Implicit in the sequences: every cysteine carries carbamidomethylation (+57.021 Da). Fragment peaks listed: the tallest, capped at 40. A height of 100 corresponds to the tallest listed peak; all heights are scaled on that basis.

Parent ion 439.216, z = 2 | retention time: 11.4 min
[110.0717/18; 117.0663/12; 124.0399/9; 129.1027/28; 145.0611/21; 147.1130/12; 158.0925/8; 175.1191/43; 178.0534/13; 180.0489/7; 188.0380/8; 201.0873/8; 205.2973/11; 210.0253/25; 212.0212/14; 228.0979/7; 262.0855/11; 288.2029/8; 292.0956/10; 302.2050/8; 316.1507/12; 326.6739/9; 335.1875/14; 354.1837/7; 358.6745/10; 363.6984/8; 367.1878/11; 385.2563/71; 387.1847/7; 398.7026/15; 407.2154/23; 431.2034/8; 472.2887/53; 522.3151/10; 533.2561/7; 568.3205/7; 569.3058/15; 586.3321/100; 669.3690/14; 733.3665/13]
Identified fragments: 586.3321: y5 | 385.2563: y3 | 472.2887: y4 | 175.1191: y1 | 407.2154: p-CH4SO^2 | 145.0611: b2 | 569.3058: y5-NH3 | 669.3690: y6-CH4SO | 335.1875: y6-CH4SO^2 | 733.3665: y6 | 117.0663: a2 | 262.0855: internal-M[Oxidation]N | 367.1878: y6^2 | 358.6745: y6-NH3^2 | 292.0956: b3 | 288.2029: y2 | 158.0925: y1-NH3 | 568.3205: y5-H2O | 387.1847: y7-NH3^2 | 228.0979: b3-CH4SO
Peptide call: SGM[Oxidation]NSPLR 99%
Formula: C34H60N12O13S | Theoretical neutral mass: 876.4124 Da | Share of listed intensity explained: 66% | Bond coverage: 6 of 7 | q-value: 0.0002 | Protein: Zinc finger protein 148 (ZNF148, Q9UQR1) | Protein positions: 661-668 | Order not shown by the fragments: S1-G2

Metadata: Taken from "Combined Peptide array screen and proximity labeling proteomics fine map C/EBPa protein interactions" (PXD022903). Taxon: Homo sapiens. Experimental condition: strain: NB4; material: cells; extract: neutravidin pulldown of biotinylated proteins; method: BioID, label-free DDA, Q Exactive HF-X. Peptides were produced with trypsin as the protease. Fragment ions were generated by HCD.